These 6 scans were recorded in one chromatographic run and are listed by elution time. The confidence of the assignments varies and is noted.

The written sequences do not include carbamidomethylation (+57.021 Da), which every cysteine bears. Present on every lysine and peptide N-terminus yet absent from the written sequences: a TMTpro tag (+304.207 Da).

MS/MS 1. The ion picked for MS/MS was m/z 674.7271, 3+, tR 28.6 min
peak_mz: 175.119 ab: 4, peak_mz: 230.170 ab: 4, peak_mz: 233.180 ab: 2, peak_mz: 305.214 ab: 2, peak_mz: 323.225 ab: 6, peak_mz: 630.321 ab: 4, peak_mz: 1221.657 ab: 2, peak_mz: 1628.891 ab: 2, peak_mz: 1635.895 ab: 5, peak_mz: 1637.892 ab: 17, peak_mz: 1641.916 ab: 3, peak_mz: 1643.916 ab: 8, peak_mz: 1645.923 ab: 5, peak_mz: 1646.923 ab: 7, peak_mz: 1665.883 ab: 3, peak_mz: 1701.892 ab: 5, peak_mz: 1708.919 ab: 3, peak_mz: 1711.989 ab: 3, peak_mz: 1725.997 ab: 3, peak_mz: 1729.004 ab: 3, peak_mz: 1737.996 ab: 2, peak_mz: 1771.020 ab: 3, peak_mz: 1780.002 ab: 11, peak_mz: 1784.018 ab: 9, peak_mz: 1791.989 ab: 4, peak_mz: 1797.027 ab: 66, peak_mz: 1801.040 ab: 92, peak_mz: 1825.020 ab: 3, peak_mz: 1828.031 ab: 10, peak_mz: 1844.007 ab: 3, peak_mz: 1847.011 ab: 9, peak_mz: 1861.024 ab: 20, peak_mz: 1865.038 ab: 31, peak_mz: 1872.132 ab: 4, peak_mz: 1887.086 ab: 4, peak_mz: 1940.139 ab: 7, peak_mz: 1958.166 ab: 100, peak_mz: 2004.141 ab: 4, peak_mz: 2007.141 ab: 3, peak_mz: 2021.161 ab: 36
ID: KLM(+15.99)EECKR
Reliability: low
Precursor neutral mass: 2021.159 Da
Annotation:
peak_mz: 175.119 ab: 4 label: y1, peak_mz: 230.170 ab: 4 label: none, peak_mz: 233.180 ab: 2 label: none, peak_mz: 305.214 ab: 2 label: whole tag, peak_mz: 323.225 ab: 6 label: none, peak_mz: 630.321 ab: 4 label: none, peak_mz: 1221.657 ab: 2 label: y7-64, peak_mz: 1628.891 ab: 2 label: none, peak_mz: 1635.895 ab: 5 label: none, peak_mz: 1637.892 ab: 17 label: none, peak_mz: 1641.916 ab: 3 label: none, peak_mz: 1643.916 ab: 8 label: none, peak_mz: 1645.923 ab: 5 label: none, peak_mz: 1646.923 ab: 7 label: none, peak_mz: 1665.883 ab: 3 label: none, peak_mz: 1701.892 ab: 5 label: none, peak_mz: 1708.919 ab: 3 label: none, peak_mz: 1711.989 ab: 3 label: none, peak_mz: 1725.997 ab: 3 label: none, peak_mz: 1729.004 ab: 3 label: none, peak_mz: 1737.996 ab: 2 label: none, peak_mz: 1771.020 ab: 3 label: none, peak_mz: 1780.002 ab: 11 label: none, peak_mz: 1784.018 ab: 9 label: none, peak_mz: 1791.989 ab: 4 label: none, peak_mz: 1797.027 ab: 66 label: none, peak_mz: 1801.040 ab: 92 label: none, peak_mz: 1825.020 ab: 3 label: none, peak_mz: 1828.031 ab: 10 label: none, peak_mz: 1844.007 ab: 3 label: none, peak_mz: 1847.011 ab: 9 label: none, peak_mz: 1861.024 ab: 20 label: none, peak_mz: 1865.038 ab: 31 label: none, peak_mz: 1872.132 ab: 4 label: none, peak_mz: 1887.086 ab: 4 label: none, peak_mz: 1940.139 ab: 7 label: none, peak_mz: 1958.166 ab: 100 label: none, peak_mz: 2004.141 ab: 4 label: none, peak_mz: 2007.141 ab: 3 label: none, peak_mz: 2021.161 ab: 36 label: none

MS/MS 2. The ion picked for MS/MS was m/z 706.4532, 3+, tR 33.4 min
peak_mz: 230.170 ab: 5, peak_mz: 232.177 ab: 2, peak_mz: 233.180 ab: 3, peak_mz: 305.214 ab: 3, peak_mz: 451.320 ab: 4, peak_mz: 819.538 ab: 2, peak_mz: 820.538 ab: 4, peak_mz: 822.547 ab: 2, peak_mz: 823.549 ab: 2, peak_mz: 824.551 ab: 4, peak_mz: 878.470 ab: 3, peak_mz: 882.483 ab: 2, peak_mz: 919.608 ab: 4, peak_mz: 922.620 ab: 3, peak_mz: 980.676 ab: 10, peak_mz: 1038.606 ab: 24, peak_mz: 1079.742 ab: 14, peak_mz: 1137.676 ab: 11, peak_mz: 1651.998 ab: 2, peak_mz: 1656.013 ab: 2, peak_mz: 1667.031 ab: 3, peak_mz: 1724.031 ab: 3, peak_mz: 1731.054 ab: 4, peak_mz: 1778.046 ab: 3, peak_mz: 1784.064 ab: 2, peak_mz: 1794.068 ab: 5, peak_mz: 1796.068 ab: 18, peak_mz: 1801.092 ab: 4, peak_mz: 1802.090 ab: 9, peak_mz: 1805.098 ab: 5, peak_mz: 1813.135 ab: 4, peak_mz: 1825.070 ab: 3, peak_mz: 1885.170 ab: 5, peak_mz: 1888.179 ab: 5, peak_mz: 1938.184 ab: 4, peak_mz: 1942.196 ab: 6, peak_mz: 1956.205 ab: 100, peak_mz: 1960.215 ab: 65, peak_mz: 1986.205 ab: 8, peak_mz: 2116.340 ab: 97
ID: GKEDVPKK
Reliability: high
Modifications: only the fixed ones
Calculated monoisotopic mass: 2116.3362 Da
Matched intensity: 15%
Precursor neutral mass: 2116.338 Da
Annotation:
peak_mz: 230.170 ab: 5 label: none, peak_mz: 232.177 ab: 2 label: none, peak_mz: 233.180 ab: 3 label: none, peak_mz: 305.214 ab: 3 label: whole tag, peak_mz: 451.320 ab: 4 label: y1, peak_mz: 819.538 ab: 2 label: none, peak_mz: 820.538 ab: 4 label: none, peak_mz: 822.547 ab: 2 label: none, peak_mz: 823.549 ab: 2 label: none, peak_mz: 824.551 ab: 4 label: none, peak_mz: 878.470 ab: 3 label: none, peak_mz: 882.483 ab: 2 label: none, peak_mz: 919.608 ab: 4 label: none, peak_mz: 922.620 ab: 3 label: none, peak_mz: 980.676 ab: 10 label: y3, peak_mz: 1038.606 ab: 24 label: b4, peak_mz: 1079.742 ab: 14 label: y4, peak_mz: 1137.676 ab: 11 label: b5, peak_mz: 1651.998 ab: 2 label: none, peak_mz: 1656.013 ab: 2 label: none, peak_mz: 1667.031 ab: 3 label: b7, peak_mz: 1724.031 ab: 3 label: none, peak_mz: 1731.054 ab: 4 label: none, peak_mz: 1778.046 ab: 3 label: none, peak_mz: 1784.064 ab: 2 label: none, peak_mz: 1794.068 ab: 5 label: none, peak_mz: 1796.068 ab: 18 label: none, peak_mz: 1801.092 ab: 4 label: none, peak_mz: 1802.090 ab: 9 label: none, peak_mz: 1805.098 ab: 5 label: none, peak_mz: 1813.135 ab: 4 label: none, peak_mz: 1825.070 ab: 3 label: none, peak_mz: 1885.170 ab: 5 label: none, peak_mz: 1888.179 ab: 5 label: none, peak_mz: 1938.184 ab: 4 label: none, peak_mz: 1942.196 ab: 6 label: none, peak_mz: 1956.205 ab: 100 label: none, peak_mz: 1960.215 ab: 65 label: none, peak_mz: 1986.205 ab: 8 label: none, peak_mz: 2116.340 ab: 97 label: none

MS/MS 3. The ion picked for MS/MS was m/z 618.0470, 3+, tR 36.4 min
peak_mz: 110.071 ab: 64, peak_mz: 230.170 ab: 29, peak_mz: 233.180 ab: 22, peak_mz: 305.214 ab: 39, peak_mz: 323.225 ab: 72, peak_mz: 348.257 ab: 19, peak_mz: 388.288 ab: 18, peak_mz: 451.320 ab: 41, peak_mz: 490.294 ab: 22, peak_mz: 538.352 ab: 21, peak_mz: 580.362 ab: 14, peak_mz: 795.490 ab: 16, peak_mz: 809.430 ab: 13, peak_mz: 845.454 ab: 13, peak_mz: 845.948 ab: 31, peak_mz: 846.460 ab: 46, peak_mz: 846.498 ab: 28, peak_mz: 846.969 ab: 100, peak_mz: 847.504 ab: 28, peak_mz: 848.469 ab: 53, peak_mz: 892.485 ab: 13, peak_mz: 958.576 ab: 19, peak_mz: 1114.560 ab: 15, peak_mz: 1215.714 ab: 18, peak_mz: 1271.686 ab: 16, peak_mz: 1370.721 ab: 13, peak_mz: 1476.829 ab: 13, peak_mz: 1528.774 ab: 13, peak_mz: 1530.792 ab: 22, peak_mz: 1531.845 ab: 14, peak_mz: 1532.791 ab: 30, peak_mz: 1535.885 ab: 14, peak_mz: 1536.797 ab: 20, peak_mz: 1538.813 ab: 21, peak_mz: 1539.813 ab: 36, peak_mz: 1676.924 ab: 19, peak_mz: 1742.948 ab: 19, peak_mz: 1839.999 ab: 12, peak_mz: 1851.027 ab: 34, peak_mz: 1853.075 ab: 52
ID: RQLQQVGTVSK
Reliability: high
Modifications: only the fixed ones
Calculated monoisotopic mass: 1851.1187 Da
Matched intensity: 14%
Precursor neutral mass: 1851.119 Da
Annotation:
peak_mz: 110.071 ab: 64 label: none, peak_mz: 230.170 ab: 29 label: none, peak_mz: 233.180 ab: 22 label: none, peak_mz: 305.214 ab: 39 label: whole tag, peak_mz: 323.225 ab: 72 label: none, peak_mz: 348.257 ab: 19 label: none, peak_mz: 388.288 ab: 18 label: none, peak_mz: 451.320 ab: 41 label: y1, peak_mz: 490.294 ab: 22 label: none, peak_mz: 538.352 ab: 21 label: y2, peak_mz: 580.362 ab: 14 label: none, peak_mz: 795.490 ab: 16 label: y5, peak_mz: 809.430 ab: 13 label: none, peak_mz: 845.454 ab: 13 label: none, peak_mz: 845.948 ab: 31 label: none, peak_mz: 846.460 ab: 46 label: none, peak_mz: 846.498 ab: 28 label: none, peak_mz: 846.969 ab: 100 label: none, peak_mz: 847.504 ab: 28 label: none, peak_mz: 848.469 ab: 53 label: none, peak_mz: 892.485 ab: 13 label: none, peak_mz: 958.576 ab: 19 label: b5, peak_mz: 1114.560 ab: 15 label: none, peak_mz: 1215.714 ab: 18 label: b8, peak_mz: 1271.686 ab: 16 label: none, peak_mz: 1370.721 ab: 13 label: none, peak_mz: 1476.829 ab: 13 label: none, peak_mz: 1528.774 ab: 13 label: none, peak_mz: 1530.792 ab: 22 label: none, peak_mz: 1531.845 ab: 14 label: none, peak_mz: 1532.791 ab: 30 label: none, peak_mz: 1535.885 ab: 14 label: none, peak_mz: 1536.797 ab: 20 label: none, peak_mz: 1538.813 ab: 21 label: none, peak_mz: 1539.813 ab: 36 label: none, peak_mz: 1676.924 ab: 19 label: none, peak_mz: 1742.948 ab: 19 label: none, peak_mz: 1839.999 ab: 12 label: none, peak_mz: 1851.027 ab: 34 label: none, peak_mz: 1853.075 ab: 52 label: none

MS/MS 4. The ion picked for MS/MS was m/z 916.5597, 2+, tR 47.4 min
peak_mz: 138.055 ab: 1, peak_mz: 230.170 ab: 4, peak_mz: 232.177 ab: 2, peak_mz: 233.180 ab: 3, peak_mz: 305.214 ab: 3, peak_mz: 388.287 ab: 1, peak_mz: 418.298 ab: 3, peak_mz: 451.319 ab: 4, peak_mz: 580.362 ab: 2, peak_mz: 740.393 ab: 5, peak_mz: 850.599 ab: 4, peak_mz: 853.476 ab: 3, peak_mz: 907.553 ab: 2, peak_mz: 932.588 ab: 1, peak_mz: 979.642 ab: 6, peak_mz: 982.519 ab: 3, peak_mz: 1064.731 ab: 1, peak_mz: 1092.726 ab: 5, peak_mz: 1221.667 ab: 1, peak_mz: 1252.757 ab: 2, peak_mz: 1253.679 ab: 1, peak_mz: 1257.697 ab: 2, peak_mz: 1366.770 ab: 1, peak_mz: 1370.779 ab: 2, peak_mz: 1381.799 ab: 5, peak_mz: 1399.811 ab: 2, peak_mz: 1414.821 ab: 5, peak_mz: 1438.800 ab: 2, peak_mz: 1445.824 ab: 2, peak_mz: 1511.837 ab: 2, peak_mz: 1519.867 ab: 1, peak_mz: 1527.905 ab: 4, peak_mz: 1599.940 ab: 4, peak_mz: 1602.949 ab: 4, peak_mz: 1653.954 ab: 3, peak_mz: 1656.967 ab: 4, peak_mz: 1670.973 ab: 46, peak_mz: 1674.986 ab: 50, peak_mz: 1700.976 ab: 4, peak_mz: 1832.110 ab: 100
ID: LKEICEK
Reliability: very high
Modifications: only the fixed ones
Calculated monoisotopic mass: 1831.1059 Da
Matched intensity: 51%
Precursor neutral mass: 1831.105 Da
Annotation:
peak_mz: 138.055 ab: 1 label: none, peak_mz: 230.170 ab: 4 label: none, peak_mz: 232.177 ab: 2 label: none, peak_mz: 233.180 ab: 3 label: none, peak_mz: 305.214 ab: 3 label: whole tag, peak_mz: 388.287 ab: 1 label: none, peak_mz: 418.298 ab: 3 label: b1, peak_mz: 451.319 ab: 4 label: y1, peak_mz: 580.362 ab: 2 label: y2, peak_mz: 740.393 ab: 5 label: y3, peak_mz: 850.599 ab: 4 label: b2, peak_mz: 853.476 ab: 3 label: y4, peak_mz: 907.553 ab: 2 label: parent-18(2+), peak_mz: 932.588 ab: 1 label: none, peak_mz: 979.642 ab: 6 label: b3, peak_mz: 982.519 ab: 3 label: y5, peak_mz: 1064.731 ab: 1 label: a4, peak_mz: 1092.726 ab: 5 label: b4, peak_mz: 1221.667 ab: 1 label: none, peak_mz: 1252.757 ab: 2 label: b5, peak_mz: 1253.679 ab: 1 label: none, peak_mz: 1257.697 ab: 2 label: none, peak_mz: 1366.770 ab: 1 label: none, peak_mz: 1370.779 ab: 2 label: none, peak_mz: 1381.799 ab: 5 label: b6, peak_mz: 1399.811 ab: 2 label: none, peak_mz: 1414.821 ab: 5 label: y6, peak_mz: 1438.800 ab: 2 label: none, peak_mz: 1445.824 ab: 2 label: none, peak_mz: 1511.837 ab: 2 label: none, peak_mz: 1519.867 ab: 1 label: none, peak_mz: 1527.905 ab: 4 label: none, peak_mz: 1599.940 ab: 4 label: none, peak_mz: 1602.949 ab: 4 label: none, peak_mz: 1653.954 ab: 3 label: none, peak_mz: 1656.967 ab: 4 label: none, peak_mz: 1670.973 ab: 46 label: none, peak_mz: 1674.986 ab: 50 label: none, peak_mz: 1700.976 ab: 4 label: none, peak_mz: 1832.110 ab: 100 label: parent

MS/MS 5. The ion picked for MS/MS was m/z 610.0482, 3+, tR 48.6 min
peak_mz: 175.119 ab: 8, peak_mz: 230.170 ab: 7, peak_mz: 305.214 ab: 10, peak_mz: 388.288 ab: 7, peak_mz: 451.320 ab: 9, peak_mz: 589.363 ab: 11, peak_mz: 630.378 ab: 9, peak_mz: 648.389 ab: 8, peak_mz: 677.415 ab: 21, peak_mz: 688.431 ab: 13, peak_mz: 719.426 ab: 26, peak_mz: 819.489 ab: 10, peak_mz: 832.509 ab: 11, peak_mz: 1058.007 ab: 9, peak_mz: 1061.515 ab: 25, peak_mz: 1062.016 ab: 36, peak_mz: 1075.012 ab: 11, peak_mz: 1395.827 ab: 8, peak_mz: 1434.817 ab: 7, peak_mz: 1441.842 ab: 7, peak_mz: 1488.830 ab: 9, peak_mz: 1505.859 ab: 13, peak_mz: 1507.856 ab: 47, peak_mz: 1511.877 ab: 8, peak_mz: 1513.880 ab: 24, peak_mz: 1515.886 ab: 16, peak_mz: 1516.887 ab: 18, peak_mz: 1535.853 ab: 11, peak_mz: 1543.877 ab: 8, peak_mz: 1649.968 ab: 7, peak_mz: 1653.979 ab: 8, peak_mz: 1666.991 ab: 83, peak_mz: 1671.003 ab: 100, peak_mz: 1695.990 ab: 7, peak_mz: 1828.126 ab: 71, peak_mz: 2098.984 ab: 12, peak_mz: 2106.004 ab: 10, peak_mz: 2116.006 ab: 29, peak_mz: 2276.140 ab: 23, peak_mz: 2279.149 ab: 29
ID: VNAVPRPIPEK
Reliability: high
Modifications: only the fixed ones
Calculated monoisotopic mass: 1827.1227 Da
Matched intensity: 17%
Precursor neutral mass: 1827.123 Da
Annotation:
peak_mz: 175.119 ab: 8 label: none, peak_mz: 230.170 ab: 7 label: none, peak_mz: 305.214 ab: 10 label: whole tag, peak_mz: 388.288 ab: 7 label: none, peak_mz: 451.320 ab: 9 label: y1, peak_mz: 589.363 ab: 11 label: b3, peak_mz: 630.378 ab: 9 label: none, peak_mz: 648.389 ab: 8 label: none, peak_mz: 677.415 ab: 21 label: y3, peak_mz: 688.431 ab: 13 label: b4, peak_mz: 719.426 ab: 26 label: none, peak_mz: 819.489 ab: 10 label: none, peak_mz: 832.509 ab: 11 label: none, peak_mz: 1058.007 ab: 9 label: none, peak_mz: 1061.515 ab: 25 label: none, peak_mz: 1062.016 ab: 36 label: none, peak_mz: 1075.012 ab: 11 label: none, peak_mz: 1395.827 ab: 8 label: none, peak_mz: 1434.817 ab: 7 label: none, peak_mz: 1441.842 ab: 7 label: none, peak_mz: 1488.830 ab: 9 label: none, peak_mz: 1505.859 ab: 13 label: none, peak_mz: 1507.856 ab: 47 label: none, peak_mz: 1511.877 ab: 8 label: none, peak_mz: 1513.880 ab: 24 label: none, peak_mz: 1515.886 ab: 16 label: none, peak_mz: 1516.887 ab: 18 label: none, peak_mz: 1535.853 ab: 11 label: none, peak_mz: 1543.877 ab: 8 label: none, peak_mz: 1649.968 ab: 7 label: none, peak_mz: 1653.979 ab: 8 label: none, peak_mz: 1666.991 ab: 83 label: none, peak_mz: 1671.003 ab: 100 label: none, peak_mz: 1695.990 ab: 7 label: none, peak_mz: 1828.126 ab: 71 label: parent, peak_mz: 2098.984 ab: 12 label: none, peak_mz: 2106.004 ab: 10 label: none, peak_mz: 2116.006 ab: 29 label: none, peak_mz: 2276.140 ab: 23 label: none, peak_mz: 2279.149 ab: 29 label: none

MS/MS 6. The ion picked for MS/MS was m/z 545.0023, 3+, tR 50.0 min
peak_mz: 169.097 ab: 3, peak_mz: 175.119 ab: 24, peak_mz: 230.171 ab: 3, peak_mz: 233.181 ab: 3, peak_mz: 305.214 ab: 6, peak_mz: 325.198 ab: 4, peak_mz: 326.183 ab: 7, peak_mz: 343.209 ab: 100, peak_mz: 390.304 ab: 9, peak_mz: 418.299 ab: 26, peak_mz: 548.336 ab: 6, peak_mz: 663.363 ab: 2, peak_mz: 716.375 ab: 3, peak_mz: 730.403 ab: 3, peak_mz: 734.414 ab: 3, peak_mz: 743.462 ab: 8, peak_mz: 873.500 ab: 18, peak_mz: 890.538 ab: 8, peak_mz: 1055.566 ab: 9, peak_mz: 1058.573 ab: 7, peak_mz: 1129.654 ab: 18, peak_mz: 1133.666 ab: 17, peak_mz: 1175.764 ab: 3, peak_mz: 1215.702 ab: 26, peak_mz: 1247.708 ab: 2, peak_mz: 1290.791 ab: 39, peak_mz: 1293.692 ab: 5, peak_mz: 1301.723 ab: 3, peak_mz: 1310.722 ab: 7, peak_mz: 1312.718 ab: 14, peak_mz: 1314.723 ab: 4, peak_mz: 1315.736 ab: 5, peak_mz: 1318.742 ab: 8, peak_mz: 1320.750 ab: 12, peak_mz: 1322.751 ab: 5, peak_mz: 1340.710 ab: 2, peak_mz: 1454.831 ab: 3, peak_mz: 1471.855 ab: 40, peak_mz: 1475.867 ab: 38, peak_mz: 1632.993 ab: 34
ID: LPLDKDPAR
Reliability: very high
Modifications: only the fixed ones
Calculated monoisotopic mass: 1631.9856 Da
Matched intensity: 60%
Precursor neutral mass: 1631.985 Da
Annotation:
peak_mz: 169.097 ab: 3 label: internal PA, peak_mz: 175.119 ab: 24 label: y1, peak_mz: 230.171 ab: 3 label: none, peak_mz: 233.181 ab: 3 label: none, peak_mz: 305.214 ab: 6 label: whole tag, peak_mz: 325.198 ab: 4 label: y3-18, peak_mz: 326.183 ab: 7 label: y3-17, peak_mz: 343.209 ab: 100 label: y3, peak_mz: 390.304 ab: 9 label: a1, peak_mz: 418.299 ab: 26 label: b1, peak_mz: 548.336 ab: 6 label: internal DK, peak_mz: 663.363 ab: 2 label: internal DKD, peak_mz: 716.375 ab: 3 label: none, peak_mz: 730.403 ab: 3 label: none, peak_mz: 734.414 ab: 3 label: none, peak_mz: 743.462 ab: 8 label: b4, peak_mz: 873.500 ab: 18 label: internal PLDKD, peak_mz: 890.538 ab: 8 label: y5, peak_mz: 1055.566 ab: 9 label: none, peak_mz: 1058.573 ab: 7 label: none, peak_mz: 1129.654 ab: 18 label: none, peak_mz: 1133.666 ab: 17 label: none, peak_mz: 1175.764 ab: 3 label: b5, peak_mz: 1215.702 ab: 26 label: y8, peak_mz: 1247.708 ab: 2 label: none, peak_mz: 1290.791 ab: 39 label: b6, peak_mz: 1293.692 ab: 5 label: none, peak_mz: 1301.723 ab: 3 label: none, peak_mz: 1310.722 ab: 7 label: none, peak_mz: 1312.718 ab: 14 label: none, peak_mz: 1314.723 ab: 4 label: none, peak_mz: 1315.736 ab: 5 label: none, peak_mz: 1318.742 ab: 8 label: none, peak_mz: 1320.750 ab: 12 label: none, peak_mz: 1322.751 ab: 5 label: none, peak_mz: 1340.710 ab: 2 label: none, peak_mz: 1454.831 ab: 3 label: none, peak_mz: 1471.855 ab: 40 label: none, peak_mz: 1475.867 ab: 38 label: none, peak_mz: 1632.993 ab: 34 label: parent

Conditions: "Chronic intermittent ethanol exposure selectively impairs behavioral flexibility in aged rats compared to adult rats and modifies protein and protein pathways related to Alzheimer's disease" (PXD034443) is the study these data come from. The sample derives from Rattus norvegicus. Recorded for this sample: material: hippocampus; time: aged (70 weeks old at start); tmt mix: ethanol gavage and water gavage rats; fraction: 11. Digestion was done with trypsin. The peptides were measured on Q Exactive HF.